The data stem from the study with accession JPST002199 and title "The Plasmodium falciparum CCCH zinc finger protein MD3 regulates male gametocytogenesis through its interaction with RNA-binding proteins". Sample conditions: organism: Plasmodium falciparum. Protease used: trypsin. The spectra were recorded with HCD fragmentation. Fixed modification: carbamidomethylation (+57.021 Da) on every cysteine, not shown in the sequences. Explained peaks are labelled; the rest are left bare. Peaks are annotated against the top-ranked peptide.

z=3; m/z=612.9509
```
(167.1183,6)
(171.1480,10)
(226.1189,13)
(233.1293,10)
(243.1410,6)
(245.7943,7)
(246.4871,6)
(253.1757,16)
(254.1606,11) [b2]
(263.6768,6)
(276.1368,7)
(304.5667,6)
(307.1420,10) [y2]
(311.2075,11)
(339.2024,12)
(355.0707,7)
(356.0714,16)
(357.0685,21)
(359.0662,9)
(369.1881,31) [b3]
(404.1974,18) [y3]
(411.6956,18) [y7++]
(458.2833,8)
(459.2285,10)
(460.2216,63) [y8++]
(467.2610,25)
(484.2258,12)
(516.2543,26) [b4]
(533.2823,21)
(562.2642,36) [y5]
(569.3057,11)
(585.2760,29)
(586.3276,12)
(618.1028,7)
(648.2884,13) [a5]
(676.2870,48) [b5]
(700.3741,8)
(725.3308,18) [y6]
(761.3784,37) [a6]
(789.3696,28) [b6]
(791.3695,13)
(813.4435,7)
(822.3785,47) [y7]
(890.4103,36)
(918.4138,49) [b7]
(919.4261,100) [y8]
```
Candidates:
1. RPDFCLEPPYTGPCK: secure, 99%
Elemental formula: C81H121N21O24S2 | Precursor mass error: -1.4 ppm | Intensity explained: 60% | Bonds covered: 11 of 14 | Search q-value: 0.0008 | Precursor neutral mass: 1835.831 Da | Cleavage: one end was not made by the enzyme | Residues the ladder does not order: R1-P2, T11-G12, C14-K15